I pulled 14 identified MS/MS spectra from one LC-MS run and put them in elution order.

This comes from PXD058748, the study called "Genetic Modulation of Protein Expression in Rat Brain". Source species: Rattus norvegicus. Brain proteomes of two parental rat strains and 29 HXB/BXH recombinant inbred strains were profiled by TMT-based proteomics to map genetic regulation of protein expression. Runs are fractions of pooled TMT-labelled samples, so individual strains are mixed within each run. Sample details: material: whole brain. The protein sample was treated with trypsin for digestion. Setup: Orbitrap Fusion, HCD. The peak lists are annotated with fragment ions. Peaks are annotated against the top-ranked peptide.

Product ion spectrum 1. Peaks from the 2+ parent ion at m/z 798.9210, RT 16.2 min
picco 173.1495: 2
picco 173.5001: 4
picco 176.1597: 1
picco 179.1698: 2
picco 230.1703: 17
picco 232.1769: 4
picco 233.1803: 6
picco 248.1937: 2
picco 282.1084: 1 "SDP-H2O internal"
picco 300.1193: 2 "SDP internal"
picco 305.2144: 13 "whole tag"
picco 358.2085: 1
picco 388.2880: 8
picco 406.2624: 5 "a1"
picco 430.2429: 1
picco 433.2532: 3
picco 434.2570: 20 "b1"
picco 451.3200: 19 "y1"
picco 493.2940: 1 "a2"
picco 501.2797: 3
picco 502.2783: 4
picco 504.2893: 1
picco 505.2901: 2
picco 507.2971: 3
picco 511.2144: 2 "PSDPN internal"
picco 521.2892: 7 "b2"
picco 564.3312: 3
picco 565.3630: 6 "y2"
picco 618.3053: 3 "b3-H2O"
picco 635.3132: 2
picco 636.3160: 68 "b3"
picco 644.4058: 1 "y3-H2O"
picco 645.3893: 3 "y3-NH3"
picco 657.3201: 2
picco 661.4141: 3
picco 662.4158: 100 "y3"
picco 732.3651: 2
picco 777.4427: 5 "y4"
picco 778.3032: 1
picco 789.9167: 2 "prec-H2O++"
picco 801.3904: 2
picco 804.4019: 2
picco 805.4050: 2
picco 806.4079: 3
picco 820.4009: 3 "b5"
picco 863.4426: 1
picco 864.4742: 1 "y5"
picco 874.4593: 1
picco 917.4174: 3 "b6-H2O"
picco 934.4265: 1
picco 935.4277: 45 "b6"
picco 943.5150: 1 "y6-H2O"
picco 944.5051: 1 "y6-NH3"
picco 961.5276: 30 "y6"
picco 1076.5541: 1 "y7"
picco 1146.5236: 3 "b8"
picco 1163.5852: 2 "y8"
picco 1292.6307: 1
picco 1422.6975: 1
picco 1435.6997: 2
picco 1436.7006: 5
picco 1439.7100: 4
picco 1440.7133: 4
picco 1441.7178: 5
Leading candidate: (tmtpro)-ESDPSDPNK(tmtpro)
Confidence in the match: 0.99
Modifications: a TMTpro tag on the N-terminus and a TMTpro tag on K9

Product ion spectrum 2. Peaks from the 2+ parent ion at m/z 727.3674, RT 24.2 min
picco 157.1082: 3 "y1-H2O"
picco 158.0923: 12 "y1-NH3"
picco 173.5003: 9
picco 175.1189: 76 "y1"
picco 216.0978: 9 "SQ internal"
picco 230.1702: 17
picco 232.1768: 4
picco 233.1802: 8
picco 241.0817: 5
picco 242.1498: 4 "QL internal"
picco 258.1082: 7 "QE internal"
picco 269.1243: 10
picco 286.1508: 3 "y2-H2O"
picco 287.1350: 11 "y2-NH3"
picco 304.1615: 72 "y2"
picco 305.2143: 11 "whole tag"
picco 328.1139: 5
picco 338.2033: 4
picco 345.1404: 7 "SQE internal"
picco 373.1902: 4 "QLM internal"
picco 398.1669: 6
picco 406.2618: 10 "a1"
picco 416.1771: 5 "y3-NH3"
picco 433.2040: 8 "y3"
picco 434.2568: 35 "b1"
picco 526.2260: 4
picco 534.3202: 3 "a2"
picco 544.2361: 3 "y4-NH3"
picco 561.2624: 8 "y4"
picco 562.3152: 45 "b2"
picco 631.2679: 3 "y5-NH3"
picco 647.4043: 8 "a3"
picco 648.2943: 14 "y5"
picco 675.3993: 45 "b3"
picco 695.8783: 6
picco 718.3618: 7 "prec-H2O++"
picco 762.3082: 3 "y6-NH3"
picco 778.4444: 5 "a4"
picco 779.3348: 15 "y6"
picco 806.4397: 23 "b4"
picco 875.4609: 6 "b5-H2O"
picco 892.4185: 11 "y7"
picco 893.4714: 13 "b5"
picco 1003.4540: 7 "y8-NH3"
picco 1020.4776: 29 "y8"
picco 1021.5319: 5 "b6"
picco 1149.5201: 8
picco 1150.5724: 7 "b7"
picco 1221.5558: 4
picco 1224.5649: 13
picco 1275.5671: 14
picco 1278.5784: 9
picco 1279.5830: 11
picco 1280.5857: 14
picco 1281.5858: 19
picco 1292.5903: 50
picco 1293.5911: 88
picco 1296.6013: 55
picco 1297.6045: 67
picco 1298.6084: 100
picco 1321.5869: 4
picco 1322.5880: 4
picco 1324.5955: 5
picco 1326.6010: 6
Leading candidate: (tmtpro)-EQLMSQEER
Confidence in the match: 0.99
Modifications: a TMTpro tag on the N-terminus
Species: Rattus norvegicus

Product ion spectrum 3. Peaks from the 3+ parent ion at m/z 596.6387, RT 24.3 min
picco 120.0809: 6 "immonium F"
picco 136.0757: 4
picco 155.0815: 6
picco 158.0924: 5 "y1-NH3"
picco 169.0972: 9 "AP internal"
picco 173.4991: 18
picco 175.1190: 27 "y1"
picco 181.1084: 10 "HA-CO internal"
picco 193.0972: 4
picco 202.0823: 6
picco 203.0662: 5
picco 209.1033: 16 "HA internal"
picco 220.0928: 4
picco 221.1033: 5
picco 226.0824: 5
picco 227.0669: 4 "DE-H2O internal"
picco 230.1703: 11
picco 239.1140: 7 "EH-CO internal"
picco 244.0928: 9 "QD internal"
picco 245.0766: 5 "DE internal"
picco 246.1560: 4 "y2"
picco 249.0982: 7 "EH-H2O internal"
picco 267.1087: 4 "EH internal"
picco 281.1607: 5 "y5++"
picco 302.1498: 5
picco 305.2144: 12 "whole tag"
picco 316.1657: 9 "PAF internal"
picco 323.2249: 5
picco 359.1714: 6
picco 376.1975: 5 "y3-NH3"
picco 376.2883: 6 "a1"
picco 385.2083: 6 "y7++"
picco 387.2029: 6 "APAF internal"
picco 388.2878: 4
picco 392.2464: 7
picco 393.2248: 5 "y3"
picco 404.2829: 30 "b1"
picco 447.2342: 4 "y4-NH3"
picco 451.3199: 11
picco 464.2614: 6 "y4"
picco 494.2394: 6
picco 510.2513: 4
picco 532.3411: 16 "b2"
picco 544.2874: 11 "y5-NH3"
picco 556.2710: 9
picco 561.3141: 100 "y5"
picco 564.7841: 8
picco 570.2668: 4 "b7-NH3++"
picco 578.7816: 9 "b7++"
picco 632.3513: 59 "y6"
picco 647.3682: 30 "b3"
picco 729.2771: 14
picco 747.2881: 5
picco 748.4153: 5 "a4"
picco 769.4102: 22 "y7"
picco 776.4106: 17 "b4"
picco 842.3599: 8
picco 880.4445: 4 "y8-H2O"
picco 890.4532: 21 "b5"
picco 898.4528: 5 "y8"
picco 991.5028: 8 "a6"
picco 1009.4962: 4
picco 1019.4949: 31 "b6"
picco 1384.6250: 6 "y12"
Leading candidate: (tmtpro)-VQDENEHAPAFAR
Confidence in the match: 0.99
Modifications: a TMTpro tag on the N-terminus
Species: Rattus norvegicus

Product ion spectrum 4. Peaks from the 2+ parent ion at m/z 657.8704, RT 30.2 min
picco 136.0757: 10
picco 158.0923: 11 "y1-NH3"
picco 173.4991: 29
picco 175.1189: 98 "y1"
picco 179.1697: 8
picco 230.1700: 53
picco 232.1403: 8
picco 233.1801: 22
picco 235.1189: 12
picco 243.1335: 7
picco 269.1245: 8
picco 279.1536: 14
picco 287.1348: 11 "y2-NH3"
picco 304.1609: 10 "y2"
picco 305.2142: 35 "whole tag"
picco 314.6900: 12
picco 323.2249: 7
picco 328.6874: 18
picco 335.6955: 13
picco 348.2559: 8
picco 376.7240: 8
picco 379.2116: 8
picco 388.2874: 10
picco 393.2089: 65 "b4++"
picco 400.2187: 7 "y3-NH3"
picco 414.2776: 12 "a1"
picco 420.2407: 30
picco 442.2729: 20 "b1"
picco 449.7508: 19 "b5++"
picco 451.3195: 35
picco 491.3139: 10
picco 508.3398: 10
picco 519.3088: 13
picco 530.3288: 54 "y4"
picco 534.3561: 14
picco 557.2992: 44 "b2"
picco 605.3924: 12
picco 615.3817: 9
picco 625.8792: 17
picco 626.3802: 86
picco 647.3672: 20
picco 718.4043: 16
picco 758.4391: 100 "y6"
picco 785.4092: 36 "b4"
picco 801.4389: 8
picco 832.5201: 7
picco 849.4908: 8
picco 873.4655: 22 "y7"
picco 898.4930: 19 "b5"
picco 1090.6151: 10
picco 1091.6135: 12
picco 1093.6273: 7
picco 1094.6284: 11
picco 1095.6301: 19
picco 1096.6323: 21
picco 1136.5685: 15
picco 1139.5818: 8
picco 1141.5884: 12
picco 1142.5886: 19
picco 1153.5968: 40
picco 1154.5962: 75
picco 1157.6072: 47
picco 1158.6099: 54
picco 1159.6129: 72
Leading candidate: (tmtpro)-HDVELLER
Confidence in the match: 0.98
Modifications: a TMTpro tag on the N-terminus
Species: Rattus norvegicus

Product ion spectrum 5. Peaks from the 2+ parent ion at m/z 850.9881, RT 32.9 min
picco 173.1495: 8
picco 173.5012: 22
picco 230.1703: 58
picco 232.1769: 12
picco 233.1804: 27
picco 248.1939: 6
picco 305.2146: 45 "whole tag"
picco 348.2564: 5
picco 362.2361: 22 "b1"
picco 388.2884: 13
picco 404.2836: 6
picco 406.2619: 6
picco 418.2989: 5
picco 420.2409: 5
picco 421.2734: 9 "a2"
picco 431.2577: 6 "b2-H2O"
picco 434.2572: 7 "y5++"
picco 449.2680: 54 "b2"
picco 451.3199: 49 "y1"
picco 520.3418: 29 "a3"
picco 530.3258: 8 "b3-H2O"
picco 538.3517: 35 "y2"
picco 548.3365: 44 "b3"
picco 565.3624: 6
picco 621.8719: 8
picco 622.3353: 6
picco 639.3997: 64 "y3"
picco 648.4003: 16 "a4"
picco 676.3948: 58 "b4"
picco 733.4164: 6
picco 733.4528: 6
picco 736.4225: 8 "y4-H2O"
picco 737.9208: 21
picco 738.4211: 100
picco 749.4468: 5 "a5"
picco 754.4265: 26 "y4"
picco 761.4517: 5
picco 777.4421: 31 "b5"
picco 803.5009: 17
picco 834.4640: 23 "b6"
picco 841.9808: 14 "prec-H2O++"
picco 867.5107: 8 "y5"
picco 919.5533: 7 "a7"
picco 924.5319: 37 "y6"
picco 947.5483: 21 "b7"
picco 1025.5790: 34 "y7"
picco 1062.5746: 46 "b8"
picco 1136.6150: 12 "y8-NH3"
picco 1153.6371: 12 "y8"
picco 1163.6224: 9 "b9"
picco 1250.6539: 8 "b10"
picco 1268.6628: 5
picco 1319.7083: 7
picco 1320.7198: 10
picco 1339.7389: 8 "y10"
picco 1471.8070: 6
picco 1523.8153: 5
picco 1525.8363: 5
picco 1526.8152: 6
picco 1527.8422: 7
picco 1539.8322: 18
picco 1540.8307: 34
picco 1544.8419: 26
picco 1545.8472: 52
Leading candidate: (tmtpro)-GSVQTGLDTSK(tmtpro)
Confidence in the match: 0.99
Modifications: a TMTpro tag on the N-terminus and a TMTpro tag on K11
Species: Rattus norvegicus

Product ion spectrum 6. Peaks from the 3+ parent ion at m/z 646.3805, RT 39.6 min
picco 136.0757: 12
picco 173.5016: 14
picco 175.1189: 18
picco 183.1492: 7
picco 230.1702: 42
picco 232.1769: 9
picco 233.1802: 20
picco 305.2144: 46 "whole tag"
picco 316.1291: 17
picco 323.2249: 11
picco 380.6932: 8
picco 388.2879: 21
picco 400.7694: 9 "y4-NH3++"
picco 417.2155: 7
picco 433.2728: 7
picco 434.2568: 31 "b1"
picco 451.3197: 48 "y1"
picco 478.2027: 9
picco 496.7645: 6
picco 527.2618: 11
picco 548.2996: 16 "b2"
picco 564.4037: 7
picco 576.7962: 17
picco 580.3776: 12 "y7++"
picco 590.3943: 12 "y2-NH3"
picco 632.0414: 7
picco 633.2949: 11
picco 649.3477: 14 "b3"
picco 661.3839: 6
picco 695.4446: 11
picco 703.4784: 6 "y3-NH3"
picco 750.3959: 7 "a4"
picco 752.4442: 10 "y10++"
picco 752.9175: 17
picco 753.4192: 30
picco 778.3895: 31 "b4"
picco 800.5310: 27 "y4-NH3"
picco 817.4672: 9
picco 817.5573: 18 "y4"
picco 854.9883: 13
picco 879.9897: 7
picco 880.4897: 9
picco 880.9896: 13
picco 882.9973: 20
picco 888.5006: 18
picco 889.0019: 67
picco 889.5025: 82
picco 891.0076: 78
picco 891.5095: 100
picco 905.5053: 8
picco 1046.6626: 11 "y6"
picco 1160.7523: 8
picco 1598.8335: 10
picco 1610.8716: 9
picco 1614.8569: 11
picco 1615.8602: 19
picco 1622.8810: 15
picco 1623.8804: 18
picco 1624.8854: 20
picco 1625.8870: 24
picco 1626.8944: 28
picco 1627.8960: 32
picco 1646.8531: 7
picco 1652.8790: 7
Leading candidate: (tmtpro)-ENTELTQPLRK(tmtpro)
Confidence in the match: 0.99
Modifications: a TMTpro tag on the N-terminus and a TMTpro tag on K11

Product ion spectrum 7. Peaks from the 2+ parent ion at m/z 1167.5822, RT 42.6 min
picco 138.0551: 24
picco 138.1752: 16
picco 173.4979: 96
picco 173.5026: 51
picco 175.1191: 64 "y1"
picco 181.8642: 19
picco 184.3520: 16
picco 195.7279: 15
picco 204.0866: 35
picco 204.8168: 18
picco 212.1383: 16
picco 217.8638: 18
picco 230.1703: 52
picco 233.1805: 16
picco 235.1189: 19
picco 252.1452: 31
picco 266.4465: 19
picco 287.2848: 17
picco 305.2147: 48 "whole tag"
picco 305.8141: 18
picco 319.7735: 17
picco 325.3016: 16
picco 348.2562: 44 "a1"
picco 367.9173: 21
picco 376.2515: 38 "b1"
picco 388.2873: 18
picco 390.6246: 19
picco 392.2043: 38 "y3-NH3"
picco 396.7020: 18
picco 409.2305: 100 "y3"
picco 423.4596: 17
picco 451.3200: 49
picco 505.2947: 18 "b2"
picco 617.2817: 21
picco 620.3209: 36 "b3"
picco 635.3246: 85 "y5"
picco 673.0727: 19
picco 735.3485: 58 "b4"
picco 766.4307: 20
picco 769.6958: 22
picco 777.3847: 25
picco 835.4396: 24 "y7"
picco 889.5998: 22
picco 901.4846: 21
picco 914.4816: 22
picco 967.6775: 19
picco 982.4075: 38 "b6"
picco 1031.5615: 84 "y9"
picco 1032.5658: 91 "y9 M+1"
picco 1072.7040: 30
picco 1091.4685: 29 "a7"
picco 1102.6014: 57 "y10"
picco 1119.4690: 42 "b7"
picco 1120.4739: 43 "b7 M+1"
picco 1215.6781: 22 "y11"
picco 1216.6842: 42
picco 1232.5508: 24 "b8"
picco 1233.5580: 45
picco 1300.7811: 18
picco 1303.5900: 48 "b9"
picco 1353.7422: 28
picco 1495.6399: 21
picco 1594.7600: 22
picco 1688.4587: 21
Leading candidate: (tmtpro)-AEDDSC(cam)HLAPVSIPEPHR
Confidence in the match: 0.99
Modifications: a TMTpro tag on the N-terminus and carbamidomethylation on C6

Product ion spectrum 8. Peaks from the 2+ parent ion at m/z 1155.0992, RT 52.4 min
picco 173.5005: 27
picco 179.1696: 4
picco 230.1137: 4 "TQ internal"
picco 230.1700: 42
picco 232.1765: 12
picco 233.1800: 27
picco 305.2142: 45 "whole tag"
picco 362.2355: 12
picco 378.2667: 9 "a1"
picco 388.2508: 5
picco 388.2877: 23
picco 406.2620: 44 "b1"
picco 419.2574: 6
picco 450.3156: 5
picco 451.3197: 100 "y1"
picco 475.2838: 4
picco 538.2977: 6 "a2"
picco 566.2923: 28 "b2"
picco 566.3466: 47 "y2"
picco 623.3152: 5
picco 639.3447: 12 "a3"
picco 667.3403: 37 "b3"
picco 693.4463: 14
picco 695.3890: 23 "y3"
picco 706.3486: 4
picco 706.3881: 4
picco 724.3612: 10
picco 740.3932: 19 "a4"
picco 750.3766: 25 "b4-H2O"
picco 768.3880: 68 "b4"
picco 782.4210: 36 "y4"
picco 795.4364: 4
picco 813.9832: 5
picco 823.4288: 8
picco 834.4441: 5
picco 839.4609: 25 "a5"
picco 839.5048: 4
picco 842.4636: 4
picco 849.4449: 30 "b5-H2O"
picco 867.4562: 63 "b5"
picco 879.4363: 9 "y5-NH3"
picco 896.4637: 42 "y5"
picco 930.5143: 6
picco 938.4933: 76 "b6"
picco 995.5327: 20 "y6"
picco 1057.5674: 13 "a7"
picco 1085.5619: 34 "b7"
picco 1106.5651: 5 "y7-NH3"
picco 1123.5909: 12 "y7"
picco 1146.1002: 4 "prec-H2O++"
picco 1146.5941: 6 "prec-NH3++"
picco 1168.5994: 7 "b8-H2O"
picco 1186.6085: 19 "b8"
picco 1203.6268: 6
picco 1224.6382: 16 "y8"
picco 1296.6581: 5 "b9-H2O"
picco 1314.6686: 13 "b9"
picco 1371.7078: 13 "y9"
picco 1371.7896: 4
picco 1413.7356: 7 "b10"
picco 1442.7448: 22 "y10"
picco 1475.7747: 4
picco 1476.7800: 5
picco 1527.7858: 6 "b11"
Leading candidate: (tmtpro)-TC(cam)TTVAFTQVNSEDK(tmtpro)
Confidence in the match: 0.99
Modifications: a TMTpro tag on the N-terminus, carbamidomethylation on C2 and a TMTpro tag on K15

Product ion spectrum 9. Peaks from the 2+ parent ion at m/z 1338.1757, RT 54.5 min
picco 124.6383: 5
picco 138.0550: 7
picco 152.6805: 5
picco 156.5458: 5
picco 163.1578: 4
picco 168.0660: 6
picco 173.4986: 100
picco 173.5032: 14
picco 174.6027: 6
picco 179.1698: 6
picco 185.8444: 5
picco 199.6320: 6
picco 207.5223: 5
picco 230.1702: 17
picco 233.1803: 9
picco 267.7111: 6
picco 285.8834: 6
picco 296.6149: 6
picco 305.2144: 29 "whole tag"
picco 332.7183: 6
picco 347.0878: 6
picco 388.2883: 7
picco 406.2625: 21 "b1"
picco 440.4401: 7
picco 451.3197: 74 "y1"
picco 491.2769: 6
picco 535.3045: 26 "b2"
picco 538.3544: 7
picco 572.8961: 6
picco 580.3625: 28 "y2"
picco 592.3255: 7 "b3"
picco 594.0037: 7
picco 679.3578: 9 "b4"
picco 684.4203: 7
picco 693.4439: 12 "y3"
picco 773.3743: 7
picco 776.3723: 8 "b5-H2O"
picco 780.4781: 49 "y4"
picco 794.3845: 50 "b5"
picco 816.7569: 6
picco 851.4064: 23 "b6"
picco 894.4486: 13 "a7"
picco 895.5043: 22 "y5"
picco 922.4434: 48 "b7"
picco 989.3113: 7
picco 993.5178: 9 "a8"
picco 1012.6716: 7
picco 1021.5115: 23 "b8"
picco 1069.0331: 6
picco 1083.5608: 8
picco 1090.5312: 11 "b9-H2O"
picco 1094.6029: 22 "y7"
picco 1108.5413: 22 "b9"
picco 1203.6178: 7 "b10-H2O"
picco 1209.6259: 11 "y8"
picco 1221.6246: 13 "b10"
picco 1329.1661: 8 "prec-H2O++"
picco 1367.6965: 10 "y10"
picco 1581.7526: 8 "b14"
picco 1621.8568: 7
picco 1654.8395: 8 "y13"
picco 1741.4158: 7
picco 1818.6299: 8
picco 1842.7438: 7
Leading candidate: (tmtpro)-TEGSDGAVSLSSADAQDSLEK(tmtpro)
Confidence in the match: 0.99
Modifications: a TMTpro tag on the N-terminus and a TMTpro tag on K21
Species: Rattus norvegicus

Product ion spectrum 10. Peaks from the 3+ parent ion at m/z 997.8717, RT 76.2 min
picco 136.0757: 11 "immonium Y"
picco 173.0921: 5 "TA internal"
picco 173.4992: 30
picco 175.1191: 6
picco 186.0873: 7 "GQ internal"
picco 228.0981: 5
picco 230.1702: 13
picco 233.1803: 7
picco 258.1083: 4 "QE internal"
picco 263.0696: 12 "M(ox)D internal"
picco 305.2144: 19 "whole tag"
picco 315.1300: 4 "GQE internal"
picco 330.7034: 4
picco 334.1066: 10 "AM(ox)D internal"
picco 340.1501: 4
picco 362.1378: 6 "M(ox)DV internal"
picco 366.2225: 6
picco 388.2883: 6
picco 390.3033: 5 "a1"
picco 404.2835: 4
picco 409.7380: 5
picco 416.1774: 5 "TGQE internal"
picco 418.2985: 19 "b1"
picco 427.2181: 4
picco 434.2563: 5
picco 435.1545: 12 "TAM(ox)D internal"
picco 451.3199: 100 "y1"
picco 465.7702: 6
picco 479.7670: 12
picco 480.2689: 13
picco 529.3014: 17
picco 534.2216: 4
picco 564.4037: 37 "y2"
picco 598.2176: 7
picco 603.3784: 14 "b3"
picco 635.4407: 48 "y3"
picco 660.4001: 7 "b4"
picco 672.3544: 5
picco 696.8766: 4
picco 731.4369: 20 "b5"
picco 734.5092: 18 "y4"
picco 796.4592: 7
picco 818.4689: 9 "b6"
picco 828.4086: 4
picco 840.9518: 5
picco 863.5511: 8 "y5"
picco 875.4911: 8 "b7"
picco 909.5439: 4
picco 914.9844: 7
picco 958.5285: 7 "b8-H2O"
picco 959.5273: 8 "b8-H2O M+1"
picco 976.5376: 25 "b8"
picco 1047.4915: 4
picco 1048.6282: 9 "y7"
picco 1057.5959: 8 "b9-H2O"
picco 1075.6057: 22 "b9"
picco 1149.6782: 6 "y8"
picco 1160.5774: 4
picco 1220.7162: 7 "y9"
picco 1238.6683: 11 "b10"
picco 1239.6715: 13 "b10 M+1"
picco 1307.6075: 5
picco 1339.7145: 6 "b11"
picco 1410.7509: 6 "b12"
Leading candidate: (tmtpro)-IGQGASGTVYTAM(ox)DVATGQEVAIK(tmtpro)
Confidence in the match: 0.99
Modifications: a TMTpro tag on the N-terminus, oxidation on M13 and a TMTpro tag on K24
Species: Rattus norvegicus

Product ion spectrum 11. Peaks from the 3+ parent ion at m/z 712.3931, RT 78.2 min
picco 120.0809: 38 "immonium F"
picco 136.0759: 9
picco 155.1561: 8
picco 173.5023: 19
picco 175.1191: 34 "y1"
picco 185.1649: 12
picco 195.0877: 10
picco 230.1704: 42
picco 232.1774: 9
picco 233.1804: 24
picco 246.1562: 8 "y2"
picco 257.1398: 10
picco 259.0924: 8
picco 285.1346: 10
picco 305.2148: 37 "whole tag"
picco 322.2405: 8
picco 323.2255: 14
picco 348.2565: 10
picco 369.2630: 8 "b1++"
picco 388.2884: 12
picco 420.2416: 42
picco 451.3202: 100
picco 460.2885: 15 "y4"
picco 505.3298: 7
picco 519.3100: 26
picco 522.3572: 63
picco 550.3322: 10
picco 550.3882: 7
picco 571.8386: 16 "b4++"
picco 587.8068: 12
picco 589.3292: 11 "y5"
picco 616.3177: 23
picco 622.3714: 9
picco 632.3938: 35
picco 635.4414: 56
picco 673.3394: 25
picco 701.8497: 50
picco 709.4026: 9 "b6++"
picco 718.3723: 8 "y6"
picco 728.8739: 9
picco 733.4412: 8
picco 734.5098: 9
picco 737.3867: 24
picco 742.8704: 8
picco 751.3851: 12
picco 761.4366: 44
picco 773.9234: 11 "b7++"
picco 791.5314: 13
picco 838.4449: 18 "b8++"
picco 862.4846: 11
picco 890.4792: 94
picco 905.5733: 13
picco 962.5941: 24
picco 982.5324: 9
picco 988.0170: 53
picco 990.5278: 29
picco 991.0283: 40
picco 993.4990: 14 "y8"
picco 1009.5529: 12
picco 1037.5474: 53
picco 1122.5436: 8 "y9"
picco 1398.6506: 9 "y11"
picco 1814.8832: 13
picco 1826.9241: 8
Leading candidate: (tmtpro)-K(tmtpro)FEEFQEELTAR
Confidence in the match: 0.90
Modifications: a TMTpro tag on the N-terminus and a TMTpro tag on K1
Species: Rattus norvegicus

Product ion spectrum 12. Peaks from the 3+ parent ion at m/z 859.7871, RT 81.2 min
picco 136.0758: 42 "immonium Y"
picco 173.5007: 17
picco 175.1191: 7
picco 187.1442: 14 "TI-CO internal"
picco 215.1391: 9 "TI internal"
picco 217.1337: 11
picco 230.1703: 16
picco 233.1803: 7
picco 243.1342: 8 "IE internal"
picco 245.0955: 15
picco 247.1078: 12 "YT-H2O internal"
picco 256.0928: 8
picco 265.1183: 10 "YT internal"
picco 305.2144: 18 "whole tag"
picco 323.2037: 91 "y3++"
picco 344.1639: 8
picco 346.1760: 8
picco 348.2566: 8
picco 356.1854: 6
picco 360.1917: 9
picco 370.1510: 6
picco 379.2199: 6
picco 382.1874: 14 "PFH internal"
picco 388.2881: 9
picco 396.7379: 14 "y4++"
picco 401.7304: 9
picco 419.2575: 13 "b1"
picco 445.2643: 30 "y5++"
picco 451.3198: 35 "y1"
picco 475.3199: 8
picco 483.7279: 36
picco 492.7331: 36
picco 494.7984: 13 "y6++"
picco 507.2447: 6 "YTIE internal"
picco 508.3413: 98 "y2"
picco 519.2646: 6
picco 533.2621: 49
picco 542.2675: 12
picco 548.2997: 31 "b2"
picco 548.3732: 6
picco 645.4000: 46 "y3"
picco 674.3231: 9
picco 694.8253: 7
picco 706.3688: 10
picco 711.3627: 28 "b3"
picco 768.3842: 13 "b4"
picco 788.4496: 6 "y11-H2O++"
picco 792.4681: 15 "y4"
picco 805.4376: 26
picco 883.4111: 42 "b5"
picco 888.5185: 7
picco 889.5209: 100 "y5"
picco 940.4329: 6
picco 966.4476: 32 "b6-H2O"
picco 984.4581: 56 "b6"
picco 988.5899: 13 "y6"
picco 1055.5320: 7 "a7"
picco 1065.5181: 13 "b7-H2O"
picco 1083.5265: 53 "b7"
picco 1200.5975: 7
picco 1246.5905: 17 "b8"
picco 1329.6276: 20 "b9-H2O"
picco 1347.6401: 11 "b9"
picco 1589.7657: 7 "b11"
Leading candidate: (tmtpro)-NEYGDTVYTIEVPFHGK(tmtpro)
Confidence in the match: 0.99
Modifications: a TMTpro tag on the N-terminus and a TMTpro tag on K17
Species: Rattus norvegicus

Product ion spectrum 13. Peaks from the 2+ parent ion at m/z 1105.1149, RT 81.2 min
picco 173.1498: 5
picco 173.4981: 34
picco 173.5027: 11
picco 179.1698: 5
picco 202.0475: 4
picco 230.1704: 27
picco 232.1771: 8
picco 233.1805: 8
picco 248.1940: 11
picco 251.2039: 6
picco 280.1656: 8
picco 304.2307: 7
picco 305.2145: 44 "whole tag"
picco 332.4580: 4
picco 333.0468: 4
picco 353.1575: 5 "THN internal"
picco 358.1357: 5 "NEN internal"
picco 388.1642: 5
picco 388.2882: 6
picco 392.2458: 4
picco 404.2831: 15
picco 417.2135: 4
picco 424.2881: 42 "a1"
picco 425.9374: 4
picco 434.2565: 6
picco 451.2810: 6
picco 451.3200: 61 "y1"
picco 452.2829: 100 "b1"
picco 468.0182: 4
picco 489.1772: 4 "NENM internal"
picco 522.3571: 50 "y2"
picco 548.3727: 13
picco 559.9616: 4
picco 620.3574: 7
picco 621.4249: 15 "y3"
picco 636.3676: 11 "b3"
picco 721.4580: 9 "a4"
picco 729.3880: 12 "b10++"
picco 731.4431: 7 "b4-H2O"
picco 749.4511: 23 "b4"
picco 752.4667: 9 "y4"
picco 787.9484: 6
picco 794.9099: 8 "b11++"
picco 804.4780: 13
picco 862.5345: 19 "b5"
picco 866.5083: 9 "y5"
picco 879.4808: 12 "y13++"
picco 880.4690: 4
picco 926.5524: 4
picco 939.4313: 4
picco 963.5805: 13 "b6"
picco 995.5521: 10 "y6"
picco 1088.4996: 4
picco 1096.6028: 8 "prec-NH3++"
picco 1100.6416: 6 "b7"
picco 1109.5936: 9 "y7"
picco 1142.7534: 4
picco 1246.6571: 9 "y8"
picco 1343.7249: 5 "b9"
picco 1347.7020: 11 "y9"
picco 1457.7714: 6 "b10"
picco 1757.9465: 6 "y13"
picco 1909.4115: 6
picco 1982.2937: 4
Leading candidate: (tmtpro)-FPSLLTHNENMVAK(tmtpro)
Confidence in the match: 0.99
Modifications: a TMTpro tag on the N-terminus and a TMTpro tag on K14
Species: Rattus norvegicus

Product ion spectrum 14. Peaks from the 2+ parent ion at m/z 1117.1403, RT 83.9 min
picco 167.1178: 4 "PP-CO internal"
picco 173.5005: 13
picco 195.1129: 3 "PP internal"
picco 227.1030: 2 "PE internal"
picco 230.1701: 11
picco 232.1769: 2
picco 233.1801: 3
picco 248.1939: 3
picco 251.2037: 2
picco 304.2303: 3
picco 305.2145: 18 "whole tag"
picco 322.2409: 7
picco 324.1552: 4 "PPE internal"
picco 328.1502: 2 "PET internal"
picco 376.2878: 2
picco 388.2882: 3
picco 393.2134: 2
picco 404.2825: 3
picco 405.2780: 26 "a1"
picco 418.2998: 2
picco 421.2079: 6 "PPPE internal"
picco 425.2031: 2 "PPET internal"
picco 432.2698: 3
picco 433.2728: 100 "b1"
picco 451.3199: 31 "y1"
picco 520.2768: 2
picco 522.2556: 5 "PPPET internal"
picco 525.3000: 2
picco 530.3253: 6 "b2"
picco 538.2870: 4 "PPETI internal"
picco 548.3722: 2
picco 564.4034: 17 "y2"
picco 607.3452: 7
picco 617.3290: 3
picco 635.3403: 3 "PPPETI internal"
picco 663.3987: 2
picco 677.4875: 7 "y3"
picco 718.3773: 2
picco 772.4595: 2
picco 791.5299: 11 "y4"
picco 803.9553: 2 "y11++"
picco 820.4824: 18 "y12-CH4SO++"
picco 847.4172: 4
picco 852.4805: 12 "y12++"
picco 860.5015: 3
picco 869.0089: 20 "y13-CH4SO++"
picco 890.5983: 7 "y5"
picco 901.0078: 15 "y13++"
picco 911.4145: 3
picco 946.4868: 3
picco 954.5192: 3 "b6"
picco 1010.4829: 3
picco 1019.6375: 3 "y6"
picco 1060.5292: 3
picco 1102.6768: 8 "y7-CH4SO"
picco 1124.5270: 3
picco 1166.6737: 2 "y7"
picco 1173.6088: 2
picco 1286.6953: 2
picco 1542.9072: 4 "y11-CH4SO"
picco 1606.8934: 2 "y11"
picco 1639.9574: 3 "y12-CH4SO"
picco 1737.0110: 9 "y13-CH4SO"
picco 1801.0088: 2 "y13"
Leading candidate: (tmtpro)-QPPPETIM(ox)EVNLLK(tmtpro)
Confidence in the match: 0.99
Modifications: a TMTpro tag on the N-terminus, oxidation on M8 and a TMTpro tag on K14
Species: Rattus norvegicus